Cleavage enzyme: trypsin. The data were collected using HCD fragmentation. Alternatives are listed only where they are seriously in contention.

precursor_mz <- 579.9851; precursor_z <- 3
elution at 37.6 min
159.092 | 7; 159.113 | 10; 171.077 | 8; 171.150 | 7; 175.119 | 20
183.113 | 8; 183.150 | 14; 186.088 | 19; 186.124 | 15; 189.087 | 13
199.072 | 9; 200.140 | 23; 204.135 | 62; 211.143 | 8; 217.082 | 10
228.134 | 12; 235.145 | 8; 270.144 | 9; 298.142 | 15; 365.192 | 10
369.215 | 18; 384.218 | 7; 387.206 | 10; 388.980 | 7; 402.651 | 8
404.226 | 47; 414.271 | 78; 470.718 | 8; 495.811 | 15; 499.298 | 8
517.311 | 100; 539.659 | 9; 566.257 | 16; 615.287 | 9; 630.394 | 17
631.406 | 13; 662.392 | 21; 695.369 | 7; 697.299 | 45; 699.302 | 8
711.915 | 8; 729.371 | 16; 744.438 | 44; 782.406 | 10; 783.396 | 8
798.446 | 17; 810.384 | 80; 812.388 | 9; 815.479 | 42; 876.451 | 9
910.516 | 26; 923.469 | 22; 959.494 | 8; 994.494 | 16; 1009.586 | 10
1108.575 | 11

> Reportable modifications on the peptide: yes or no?
No, none to report.

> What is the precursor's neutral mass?
1736.933 Da, calculated as (m/z − 1.00728) × 3.

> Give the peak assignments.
[(175.119, "y1"), (404.226, "y3"), (517.311, "y4"), (630.394, "y5"), (744.438, "y6"), (815.479, "y7"), (566.257, "b5"), (697.299, "b6"), (810.384, "b7"), (923.469, "b8"), (499.298, "y4-H2O"), (798.446, "y7-NH3"), (186.088, "AN internal"), (200.140, "NI-CO internal"), (228.134, "NI internal")]

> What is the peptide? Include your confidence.
1) LEHADMLIANILTQR	confident, 99%

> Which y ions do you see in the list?
y1, y3, y4, y5, y6 and y7.

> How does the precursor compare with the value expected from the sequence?
theoretical_mz=579.9821; error=+5.2 ppm.